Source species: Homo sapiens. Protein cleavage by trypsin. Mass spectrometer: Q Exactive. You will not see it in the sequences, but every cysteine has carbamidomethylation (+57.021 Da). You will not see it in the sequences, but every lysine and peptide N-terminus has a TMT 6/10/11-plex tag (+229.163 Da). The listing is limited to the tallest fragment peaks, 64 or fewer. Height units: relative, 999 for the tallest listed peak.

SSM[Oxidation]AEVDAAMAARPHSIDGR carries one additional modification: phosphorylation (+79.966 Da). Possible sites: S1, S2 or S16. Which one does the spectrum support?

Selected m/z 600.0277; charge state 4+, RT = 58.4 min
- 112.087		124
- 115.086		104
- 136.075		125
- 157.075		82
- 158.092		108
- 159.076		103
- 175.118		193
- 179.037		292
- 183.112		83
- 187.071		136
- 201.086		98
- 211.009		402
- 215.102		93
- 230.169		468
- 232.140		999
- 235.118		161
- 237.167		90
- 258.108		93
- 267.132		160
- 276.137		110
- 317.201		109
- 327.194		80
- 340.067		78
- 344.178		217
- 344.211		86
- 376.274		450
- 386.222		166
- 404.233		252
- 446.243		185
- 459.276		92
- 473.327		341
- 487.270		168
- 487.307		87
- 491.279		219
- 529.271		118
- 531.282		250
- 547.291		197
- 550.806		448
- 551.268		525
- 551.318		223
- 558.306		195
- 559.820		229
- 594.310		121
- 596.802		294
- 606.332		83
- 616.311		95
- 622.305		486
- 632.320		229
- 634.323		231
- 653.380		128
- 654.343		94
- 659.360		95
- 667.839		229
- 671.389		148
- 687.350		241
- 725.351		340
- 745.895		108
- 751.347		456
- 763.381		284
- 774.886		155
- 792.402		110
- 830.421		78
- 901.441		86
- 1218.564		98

It is on S16, making the peptide SSM[Oxidation]AEVDAAMAARPHS[Phospho]IDGR. For b3 at 551.268, b4 at 622.305 and b5 at 751.347, S16 gives a match and placement on S2 gives none. Checked against b3 at 551.268, b4 at 622.305 and b5 at 751.347: S16 fits, no fit for S1.

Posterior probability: 99%
Assignments:
m/z 175.118: y1
m/z 232.140: y2
m/z 317.201: b1
m/z 404.233: b2
m/z 551.268: b3
m/z 622.305: b4
m/z 751.347: b5
m/z 158.092: y1-NH3
m/z 529.271: y5-H3PO4
m/z 763.381: y7-H3PO4
m/z 531.282: y10-H3PO4(2+)
m/z 596.802: y11-H3PO4(2+)
m/z 632.320: y12-H3PO4(2+)
m/z 667.839: y13-H3PO4(2+)
m/z 725.351: y14-H3PO4(2+)
m/z 774.886: y15-H3PO4(2+)
m/z 386.222: b2-H2O
m/z 487.270: b3-CH4SO
m/z 558.306: b4-CH4SO
m/z 687.350: b5-CH4SO
m/z 901.441: b7-CH4SO
m/z 594.310: a4
m/z 159.076: int. DA-CO
m/z 187.071: int. DA
m/z 201.086: int. AE
m/z 215.102: int. VD
m/z 235.118: int. PH
m/z 258.108: int. DAA
m/z 112.087: immonium R-NH3
m/z 230.169: cleaved tag